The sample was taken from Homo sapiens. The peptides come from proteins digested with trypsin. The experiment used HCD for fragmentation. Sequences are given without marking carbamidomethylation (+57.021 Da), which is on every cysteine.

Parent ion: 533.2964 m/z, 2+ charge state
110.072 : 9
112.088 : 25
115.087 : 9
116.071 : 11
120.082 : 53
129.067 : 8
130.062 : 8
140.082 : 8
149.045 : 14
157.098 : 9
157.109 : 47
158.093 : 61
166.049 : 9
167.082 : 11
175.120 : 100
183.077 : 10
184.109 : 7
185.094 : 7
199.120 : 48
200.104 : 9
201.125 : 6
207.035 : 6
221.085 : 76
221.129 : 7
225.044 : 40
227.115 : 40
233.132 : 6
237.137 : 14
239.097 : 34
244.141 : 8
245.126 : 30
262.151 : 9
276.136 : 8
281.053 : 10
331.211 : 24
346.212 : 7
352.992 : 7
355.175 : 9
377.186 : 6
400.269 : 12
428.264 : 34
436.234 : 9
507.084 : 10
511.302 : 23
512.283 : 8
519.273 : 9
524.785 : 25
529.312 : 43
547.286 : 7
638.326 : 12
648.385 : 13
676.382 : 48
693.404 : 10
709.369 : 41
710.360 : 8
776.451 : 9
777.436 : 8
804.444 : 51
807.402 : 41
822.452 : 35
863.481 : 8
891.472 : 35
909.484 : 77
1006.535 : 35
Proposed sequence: RSIATFQSR (99%)
Calculated mass: 1064.5727 Da; Precursor mass error: +5.2 ppm; Cleavages seen: 8 of 8; Protein: Polyunsaturated fatty acid lipoxygenase ALOX15B (ALOX15B, O15296); Protein positions: 635-643; Taxon: Homo sapiens; Residues the ladder does not order: none
Peak assignments: 175.120 -> y1, 262.151 -> y2, 638.326 -> y5, 709.369 -> y6, 822.452 -> y7, 909.484 -> y8, 244.141 -> b2, 428.264 -> b4, 529.312 -> b5, 676.382 -> b6, 804.444 -> b7, 891.472 -> b8, 157.109 -> y1-18, 158.093 -> y1-17, 245.126 -> y2-17, 519.273 -> y4-18, 227.115 -> b2-17, 511.302 -> b5-18, 512.283 -> b5-17, 400.269 -> a4, 648.385 -> a6, 776.451 -> a7, 863.481 -> a8, 524.785 -> parent-17^2+, 201.125 -> internal SI, 276.136 -> internal FQ, 377.186 -> internal TFQ, 112.088 -> immonium R-17, 120.082 -> immonium F